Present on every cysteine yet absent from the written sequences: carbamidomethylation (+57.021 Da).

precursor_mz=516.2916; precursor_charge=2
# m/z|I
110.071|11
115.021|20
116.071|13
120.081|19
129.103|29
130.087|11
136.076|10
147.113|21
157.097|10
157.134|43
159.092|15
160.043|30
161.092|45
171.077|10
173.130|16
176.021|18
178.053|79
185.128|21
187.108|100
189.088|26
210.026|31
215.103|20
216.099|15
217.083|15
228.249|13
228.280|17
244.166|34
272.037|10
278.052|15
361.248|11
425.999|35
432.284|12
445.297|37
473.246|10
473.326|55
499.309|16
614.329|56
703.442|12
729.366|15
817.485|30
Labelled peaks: y1-H2O 129.103, y1-NH3 130.087, y1 147.113, a2 187.108, b2 215.103, y3 361.248, y4 432.284, y7 703.442, y8 817.485
Hits: {"DVNASIATIK": "99%"}
PTMs: none
Formula: C44H78N12O16
Calculated monoisotopic mass: 1030.5659 Da
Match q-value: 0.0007
Neutral mass: 1030.569 Da

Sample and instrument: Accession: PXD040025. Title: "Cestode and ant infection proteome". The origin of the sample is Temnothorax nylanderi. Protease used: trypsin. Measured on Q Exactive HF (HCD).